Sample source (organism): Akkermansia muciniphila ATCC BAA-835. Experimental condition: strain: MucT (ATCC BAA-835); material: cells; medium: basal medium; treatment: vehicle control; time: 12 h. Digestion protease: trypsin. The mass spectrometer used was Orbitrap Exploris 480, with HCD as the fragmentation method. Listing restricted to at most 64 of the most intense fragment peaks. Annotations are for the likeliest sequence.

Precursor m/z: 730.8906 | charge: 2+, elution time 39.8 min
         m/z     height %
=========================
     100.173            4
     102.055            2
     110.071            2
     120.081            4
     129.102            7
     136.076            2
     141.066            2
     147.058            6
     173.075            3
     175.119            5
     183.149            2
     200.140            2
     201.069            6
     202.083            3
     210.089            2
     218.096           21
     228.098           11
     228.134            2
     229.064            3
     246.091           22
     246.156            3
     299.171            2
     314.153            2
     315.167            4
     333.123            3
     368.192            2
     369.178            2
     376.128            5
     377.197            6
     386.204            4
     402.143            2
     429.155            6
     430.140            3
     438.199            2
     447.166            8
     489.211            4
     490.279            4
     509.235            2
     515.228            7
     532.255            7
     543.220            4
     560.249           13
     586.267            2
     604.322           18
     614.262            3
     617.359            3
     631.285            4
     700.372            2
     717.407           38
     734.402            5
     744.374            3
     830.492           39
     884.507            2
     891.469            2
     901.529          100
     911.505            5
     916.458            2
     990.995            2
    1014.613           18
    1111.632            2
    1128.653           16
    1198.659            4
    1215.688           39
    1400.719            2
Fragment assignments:
y_1: 175.12
internal-NI-CO: 200.14
internal-SN: 202.08
a_2: 218.10
internal-NI: 228.13
b_2: 246.09
y_2: 246.16
internal-NIA: 299.17
internal-SNI: 315.17
b_3: 333.12
internal-C(pam)SN: 376.13
y_3: 377.20
internal-SNIA: 386.20
b_4-H2O: 429.16
b_4-NH3: 430.14
b_4: 447.17
internal-C(pam)SNI: 489.21
y_4: 490.28
a_5: 532.26
b_5-NH3: 543.22
b_5: 560.25
y_5: 604.32
b_6-NH3: 614.26
b_6: 631.29
y_6: 717.41
b_7: 744.37
y_7: 830.49
y_8-NH3: 884.51
y_8: 901.53
y_9: 1014.61
y_10-NH3: 1111.63
y_10: 1128.65
y_11-NH3: 1198.66
y_11: 1215.69
ID: AC(pam)SNIAILNLMAR [moderate]
Observed mass: 1459.767 Da